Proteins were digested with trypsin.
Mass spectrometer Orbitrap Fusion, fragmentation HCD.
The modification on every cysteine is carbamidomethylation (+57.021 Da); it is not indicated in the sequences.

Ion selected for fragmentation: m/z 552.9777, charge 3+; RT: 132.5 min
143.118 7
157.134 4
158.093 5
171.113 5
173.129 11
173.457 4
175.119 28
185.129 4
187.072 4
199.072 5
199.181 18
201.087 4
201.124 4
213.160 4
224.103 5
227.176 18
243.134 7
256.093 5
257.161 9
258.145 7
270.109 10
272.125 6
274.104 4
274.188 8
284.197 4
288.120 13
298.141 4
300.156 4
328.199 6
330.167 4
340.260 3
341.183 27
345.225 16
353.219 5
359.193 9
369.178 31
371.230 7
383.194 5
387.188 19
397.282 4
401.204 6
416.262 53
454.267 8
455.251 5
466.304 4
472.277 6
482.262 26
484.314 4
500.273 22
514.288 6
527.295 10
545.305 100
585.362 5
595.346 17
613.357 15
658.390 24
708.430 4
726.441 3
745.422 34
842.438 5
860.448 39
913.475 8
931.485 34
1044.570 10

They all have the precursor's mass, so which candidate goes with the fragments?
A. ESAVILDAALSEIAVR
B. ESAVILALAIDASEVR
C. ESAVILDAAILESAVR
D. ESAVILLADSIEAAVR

D, peptide ESAVILLADSIEAAVR.

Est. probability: 99%
Ion assignments: 143.118 = internal AV-CO, 157.134 = internal LA-CO, 158.093 = y1-NH3, 171.113 = internal AV, 173.129 = internal SI-CO, 175.119 = y1, 185.129 = internal LA, 187.072 = internal AD, 199.072 = b2-H2O, 199.181 = internal IL-CO, 201.087 = internal EA, 201.124 = internal SI, 213.160 = internal VI, 227.176 = internal IL, 243.134 = internal IE, 256.093 = internal ADS-H2O, 257.161 = y2-NH3, 258.145 = internal SAV, 270.109 = b3-H2O, 272.125 = internal EAA, 274.104 = internal ADS, 274.188 = y2, 284.197 = internal AVI, 288.120 = b3, 300.156 = internal LAD, 328.199 = y3-NH3, 330.167 = internal SIE, 340.260 = internal ILL, 345.225 = y3, 359.193 = a4, 369.178 = b4-H2O, 371.230 = internal SAVI, 387.188 = b4, 397.282 = internal AVIL, 401.204 = internal SIEA, 416.262 = y4, 472.277 = a5, 482.262 = b5-H2O, 500.273 = b5, 527.295 = y5-H2O, 545.305 = y5, 585.362 = a6, 595.346 = b6-H2O, 613.357 = b6, 658.390 = y6, 708.430 = b7-H2O, 726.441 = b7, 745.422 = y7, 842.438 = y8-H2O, 860.448 = y8, 913.475 = y9-H2O, 931.485 = y9, 1044.570 = y10